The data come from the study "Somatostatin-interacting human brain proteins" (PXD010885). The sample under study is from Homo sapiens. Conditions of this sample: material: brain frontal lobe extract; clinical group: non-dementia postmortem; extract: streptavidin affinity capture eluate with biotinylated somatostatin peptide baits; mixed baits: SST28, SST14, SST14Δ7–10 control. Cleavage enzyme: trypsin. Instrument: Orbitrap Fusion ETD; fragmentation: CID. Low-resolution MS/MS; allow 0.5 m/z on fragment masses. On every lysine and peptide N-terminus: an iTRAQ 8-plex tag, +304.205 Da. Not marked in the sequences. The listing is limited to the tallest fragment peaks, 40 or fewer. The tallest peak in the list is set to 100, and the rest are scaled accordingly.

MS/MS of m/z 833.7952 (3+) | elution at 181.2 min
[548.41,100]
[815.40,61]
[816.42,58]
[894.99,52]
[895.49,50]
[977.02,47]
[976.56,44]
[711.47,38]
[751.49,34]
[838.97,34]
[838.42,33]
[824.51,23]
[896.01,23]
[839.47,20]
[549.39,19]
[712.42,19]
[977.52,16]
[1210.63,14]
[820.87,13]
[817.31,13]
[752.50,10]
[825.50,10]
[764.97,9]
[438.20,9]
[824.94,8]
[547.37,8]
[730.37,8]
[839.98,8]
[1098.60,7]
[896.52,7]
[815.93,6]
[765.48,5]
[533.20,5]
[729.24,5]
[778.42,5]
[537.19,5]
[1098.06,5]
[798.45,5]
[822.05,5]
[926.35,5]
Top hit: YGLIPEEFFQFLYPK, probability 90%
Modifications: only the fixed ones; Molecular formula: C110[13C]14H179N23[15N]2O29; Calculated mass: 2498.3711 Da; Bonds covered: 5 of 14; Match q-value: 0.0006; From protein: ATP synthase peripheral stalk subunit b, mitochondrial (ATP5PB, P24539); Measured neutral mass: 2498.364 Da; Stretches of unproven order: Y1-I4, P5-Q10, P14-K15
Ions assigned: y2 548.41; b12++ 894.99; b13++ 976.56; y3 711.47; b4 751.49; b11++ 838.42; y4 824.51; y2 13C 549.39; y3 13C 712.42; b4 13C 752.50; b10++ 764.97